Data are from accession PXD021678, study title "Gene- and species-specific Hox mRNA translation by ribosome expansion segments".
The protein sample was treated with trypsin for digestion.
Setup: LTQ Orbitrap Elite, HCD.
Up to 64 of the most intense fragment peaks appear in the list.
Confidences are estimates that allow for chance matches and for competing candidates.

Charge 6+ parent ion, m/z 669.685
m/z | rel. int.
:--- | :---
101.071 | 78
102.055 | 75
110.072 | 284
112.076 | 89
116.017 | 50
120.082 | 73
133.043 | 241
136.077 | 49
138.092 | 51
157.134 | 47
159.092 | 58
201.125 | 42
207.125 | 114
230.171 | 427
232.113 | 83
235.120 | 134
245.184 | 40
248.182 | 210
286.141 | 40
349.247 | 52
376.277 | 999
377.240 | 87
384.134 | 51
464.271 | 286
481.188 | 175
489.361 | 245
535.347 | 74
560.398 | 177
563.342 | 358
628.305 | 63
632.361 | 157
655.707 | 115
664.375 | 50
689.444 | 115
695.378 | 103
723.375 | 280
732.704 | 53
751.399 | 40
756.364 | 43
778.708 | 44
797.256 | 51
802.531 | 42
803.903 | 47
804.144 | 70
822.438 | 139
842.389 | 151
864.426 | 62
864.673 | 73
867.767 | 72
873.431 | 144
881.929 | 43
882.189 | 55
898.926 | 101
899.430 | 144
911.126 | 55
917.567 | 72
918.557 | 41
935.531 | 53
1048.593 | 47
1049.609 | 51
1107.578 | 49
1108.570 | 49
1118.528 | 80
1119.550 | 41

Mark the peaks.
m/z 101.07: imm(Q)
m/z 102.06: imm(E)
m/z 110.07: imm(H)
m/z 120.08: imm(F)
m/z 133.04: imm(C(cam))
m/z 207.13: int. PH-CO
m/z 230.17: cleaved tag
m/z 235.12: int. PH
m/z 245.18: y2++
m/z 286.14: int. LGD
m/z 349.25: a1
m/z 376.28: y1
m/z 377.24: b1
m/z 384.13: int. HMD
m/z 464.27: b2
m/z 481.19: int. PHMD
m/z 489.36: y2
m/z 535.35: a3
m/z 560.40: y3
m/z 563.34: b3
m/z 689.44: y4
m/z 695.38: a4
m/z 723.38: b4
m/z 802.53: y5
m/z 822.44: b5
m/z 873.43: b19+++
m/z 911.13: b20+++
m/z 935.53: b6
m/z 1048.59: y7
m/z 1107.58: b8

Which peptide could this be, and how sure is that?
* [TMT6plex]-FSVC[Carbamidomethyl]VLGDQQHC[Carbamidomethyl]DEAK[TMT6plex]AVDIPHMDIEALK[TMT6plex]: 0.99